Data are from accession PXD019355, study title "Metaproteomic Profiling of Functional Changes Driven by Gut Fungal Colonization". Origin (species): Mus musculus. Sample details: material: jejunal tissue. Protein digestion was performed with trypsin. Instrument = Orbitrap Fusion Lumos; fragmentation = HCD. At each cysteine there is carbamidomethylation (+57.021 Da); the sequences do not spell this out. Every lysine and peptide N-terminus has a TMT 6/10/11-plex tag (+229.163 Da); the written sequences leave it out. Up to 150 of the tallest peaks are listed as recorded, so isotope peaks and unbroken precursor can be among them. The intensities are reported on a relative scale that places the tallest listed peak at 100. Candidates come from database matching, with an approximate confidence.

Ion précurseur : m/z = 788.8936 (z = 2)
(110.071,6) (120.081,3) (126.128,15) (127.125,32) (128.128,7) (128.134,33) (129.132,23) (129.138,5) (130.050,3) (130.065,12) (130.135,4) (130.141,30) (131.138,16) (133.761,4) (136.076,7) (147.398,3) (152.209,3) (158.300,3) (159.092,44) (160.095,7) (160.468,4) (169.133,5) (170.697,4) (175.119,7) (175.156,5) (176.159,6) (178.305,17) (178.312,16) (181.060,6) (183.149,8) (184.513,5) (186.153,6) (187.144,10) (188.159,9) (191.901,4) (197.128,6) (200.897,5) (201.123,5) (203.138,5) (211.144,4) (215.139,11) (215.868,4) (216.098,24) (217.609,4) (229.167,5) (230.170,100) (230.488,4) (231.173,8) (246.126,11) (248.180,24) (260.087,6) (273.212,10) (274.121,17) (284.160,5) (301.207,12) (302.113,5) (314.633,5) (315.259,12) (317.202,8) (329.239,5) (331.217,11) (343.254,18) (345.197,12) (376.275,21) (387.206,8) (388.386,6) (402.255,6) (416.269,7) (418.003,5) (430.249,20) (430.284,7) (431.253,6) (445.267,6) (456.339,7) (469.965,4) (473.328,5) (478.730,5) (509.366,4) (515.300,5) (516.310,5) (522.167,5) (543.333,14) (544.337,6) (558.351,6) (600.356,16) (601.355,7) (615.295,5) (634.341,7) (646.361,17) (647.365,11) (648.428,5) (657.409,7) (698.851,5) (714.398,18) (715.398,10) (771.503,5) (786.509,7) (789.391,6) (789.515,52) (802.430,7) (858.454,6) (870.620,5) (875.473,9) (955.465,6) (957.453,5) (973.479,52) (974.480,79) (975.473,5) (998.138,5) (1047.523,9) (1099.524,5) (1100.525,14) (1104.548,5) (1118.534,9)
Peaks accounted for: 203.138 = y2+ +IA, 301.207 = b1+ +A, 430.249 = b2+ +E, 543.333 = b3+ +L, 600.356 = b4+ +G, 714.398 = b5+ +N, 858.454 = b7+ +SG, 973.479 = b8+ +D, 955.465 = b8-H2O+, 273.212 = a1+, 402.255 = a2+, 260.087 = int SGD, 159.092 = imm. W, 230.170 = intact tag, 126.128 = reporter ion, 127.125 = reporter ion, 128.128 = reporter ion, 128.134 = reporter ion, 129.132 = reporter ion, 129.138 = reporter ion, 130.135 = reporter ion, 130.141 = reporter ion, 131.138 = reporter ion, 160.095 = imm. W isotope, 231.173 = intact tag isotope, 431.253 = b2+ isotope, 544.337 = b3+ isotope, 601.355 = b4+ isotope, 715.398 = b5+ isotope
Suggested sequence: AELGNSGDWSQIA [99%]
Modifications: only the fixed ones; Monoisotopic mass: 1575.7732 Da; Mass error: -0.3 ppm; Explained intensity: 41%; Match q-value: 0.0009; Protein: Villin-1 (Vil1, Q62468); Neutral mass: 1575.773 Da; Specificity: one end was not made by the enzyme